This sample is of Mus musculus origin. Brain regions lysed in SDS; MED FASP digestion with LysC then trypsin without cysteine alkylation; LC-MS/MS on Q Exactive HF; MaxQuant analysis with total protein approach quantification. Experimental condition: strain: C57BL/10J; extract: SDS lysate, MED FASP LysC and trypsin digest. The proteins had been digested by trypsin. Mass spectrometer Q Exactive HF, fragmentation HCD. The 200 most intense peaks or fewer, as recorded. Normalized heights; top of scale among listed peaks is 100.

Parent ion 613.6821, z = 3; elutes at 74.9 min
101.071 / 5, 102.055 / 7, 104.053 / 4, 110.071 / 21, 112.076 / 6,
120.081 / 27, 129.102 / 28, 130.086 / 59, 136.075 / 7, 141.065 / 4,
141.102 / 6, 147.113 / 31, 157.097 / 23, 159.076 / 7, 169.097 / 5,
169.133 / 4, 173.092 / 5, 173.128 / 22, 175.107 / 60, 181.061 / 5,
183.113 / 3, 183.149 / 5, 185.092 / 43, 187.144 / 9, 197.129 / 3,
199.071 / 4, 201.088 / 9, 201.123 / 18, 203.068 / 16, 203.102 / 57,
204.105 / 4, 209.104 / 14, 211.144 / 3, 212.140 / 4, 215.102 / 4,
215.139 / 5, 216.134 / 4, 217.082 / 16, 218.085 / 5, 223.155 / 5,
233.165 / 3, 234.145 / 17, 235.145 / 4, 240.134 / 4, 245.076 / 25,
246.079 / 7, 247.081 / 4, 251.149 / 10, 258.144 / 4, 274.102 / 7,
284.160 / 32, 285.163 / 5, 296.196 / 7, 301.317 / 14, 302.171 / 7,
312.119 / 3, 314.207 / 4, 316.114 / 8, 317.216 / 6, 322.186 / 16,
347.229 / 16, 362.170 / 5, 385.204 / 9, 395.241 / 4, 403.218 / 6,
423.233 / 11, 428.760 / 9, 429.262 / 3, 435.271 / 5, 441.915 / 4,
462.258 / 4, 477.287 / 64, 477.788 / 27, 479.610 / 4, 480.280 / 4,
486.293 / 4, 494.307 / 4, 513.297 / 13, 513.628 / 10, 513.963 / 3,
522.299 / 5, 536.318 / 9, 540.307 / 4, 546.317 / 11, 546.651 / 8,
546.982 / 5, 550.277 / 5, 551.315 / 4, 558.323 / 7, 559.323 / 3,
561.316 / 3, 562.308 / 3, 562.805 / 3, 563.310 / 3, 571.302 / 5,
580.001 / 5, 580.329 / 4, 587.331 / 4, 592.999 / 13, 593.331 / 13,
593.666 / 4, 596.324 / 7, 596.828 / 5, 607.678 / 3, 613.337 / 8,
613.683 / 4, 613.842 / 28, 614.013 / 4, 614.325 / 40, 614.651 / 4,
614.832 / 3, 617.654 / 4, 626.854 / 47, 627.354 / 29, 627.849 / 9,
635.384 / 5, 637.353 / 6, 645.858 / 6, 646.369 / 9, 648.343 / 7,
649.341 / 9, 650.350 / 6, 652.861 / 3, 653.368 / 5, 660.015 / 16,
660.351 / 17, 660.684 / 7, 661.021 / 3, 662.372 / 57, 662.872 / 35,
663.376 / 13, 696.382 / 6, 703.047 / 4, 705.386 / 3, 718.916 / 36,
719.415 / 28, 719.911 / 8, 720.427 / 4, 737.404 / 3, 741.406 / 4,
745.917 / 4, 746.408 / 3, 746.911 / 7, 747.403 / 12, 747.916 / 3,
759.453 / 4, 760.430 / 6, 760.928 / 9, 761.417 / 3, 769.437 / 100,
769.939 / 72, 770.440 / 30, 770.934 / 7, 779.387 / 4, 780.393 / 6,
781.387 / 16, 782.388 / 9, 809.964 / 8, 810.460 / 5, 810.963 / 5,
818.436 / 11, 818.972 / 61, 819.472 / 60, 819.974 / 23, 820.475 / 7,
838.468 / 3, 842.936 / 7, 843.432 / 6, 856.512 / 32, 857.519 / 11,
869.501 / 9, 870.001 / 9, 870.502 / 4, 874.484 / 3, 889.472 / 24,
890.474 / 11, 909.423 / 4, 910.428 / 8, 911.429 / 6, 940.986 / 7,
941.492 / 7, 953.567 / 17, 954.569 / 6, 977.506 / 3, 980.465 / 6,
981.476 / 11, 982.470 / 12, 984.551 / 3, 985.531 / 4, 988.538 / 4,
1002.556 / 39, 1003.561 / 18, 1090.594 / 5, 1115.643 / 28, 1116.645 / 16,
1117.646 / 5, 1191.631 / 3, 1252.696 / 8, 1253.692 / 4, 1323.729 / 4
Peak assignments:
147.113: y(1)
234.145: y(2)
347.229: y(3)
462.258: y(4)
747.403: y(6)
818.436: y(7)
889.472: y(8)
1002.556: y(9)
1115.643: y(10)
558.323: y(10) 2+
1252.696: y(11)
626.854: y(11) 2+
1323.729: y(12)
662.372: y(12) 2+
718.916: y(13) 2+
769.437: y(14) 2+
513.297: y(14) 3+
818.972: y(15) 2+
546.317: y(15) 3+
869.501: y(16) 2+
580.001: y(16) 3+
203.102: b(2)
302.171: b(3)
403.218: b(4)
746.911: b(14) 2+
129.102: y(1)-H2O
130.086: y(1)-NH3
216.134: y(2)-H2O
984.551: y(9)-H2O
985.531: y(9)-NH3
653.368: y(12)-H2O 2+
760.430: y(14)-H2O 2+
760.928: y(14)-NH3 2+
809.964: y(15)-H2O 2+
185.092: b(2)-H2O
284.160: b(3)-H2O
385.204: b(4)-H2O
175.107: a(2)
607.678: parent-H2O 3+
613.683: parent 3+
173.128: int(TV-CO)
183.113: int(TV-H2O)
187.144: int(TL-CO)
197.129: int(TL-H2O)
201.123: int(TV)
209.104: int(AH)
215.139: int(TL)
223.155: int(HL-CO)
251.149: int(HL)
296.196: int(VTL-H2O)
314.207: int(VTL)
322.186: int(LAH)
423.233: int(TLAH)
435.271: int(LAHL)
102.055: imm. E
110.071: imm. H
204.105: b(2) 13C
235.145: y(2) 13C
285.163: b(3)-H2O 13C
513.628: y(14) 3+ 13C
513.963: y(14) 3+ 13C2
546.651: y(15) 3+ 13C
546.982: y(15) 3+ 13C2
614.013: parent 3+ 13C
627.354: y(11) 2+ 13C
662.872: y(12) 2+ 13C
663.376: y(12) 2+ 13C2
719.415: y(13) 2+ 13C
719.911: y(13) 2+ 13C2
769.939: y(14) 2+ 13C
770.440: y(14) 2+ 13C2
810.460: y(15)-H2O 2+ 13C
810.963: y(15)-H2O 2+ 13C2
819.472: y(15) 2+ 13C
819.974: y(15) 2+ 13C2
820.475: y(15) 2+ 13C3
870.001: y(16) 2+ 13C
870.502: y(16) 2+ 13C2
890.474: y(8) 13C
1003.561: y(9) 13C
1116.645: y(10) 13C
1117.646: y(10) 13C2
1253.692: y(11) 13C
Rank 1: TTVTLAHLLAAREDLSK - 99%
Calculated mass: 1838.0262 Da | Explained intensity: 61% | Bonds covered: 15 of 16 | Protein match: Protein FAM98B (Fam98b, Q80VD1) | Residues the ladder does not order: R12-E13
Looks chimeric with: DEAEMSSWLR [z=2] - b(2) 245.076, b(3) 316.114, y(4) 561.316, y(5) 648.343, y(6) 779.387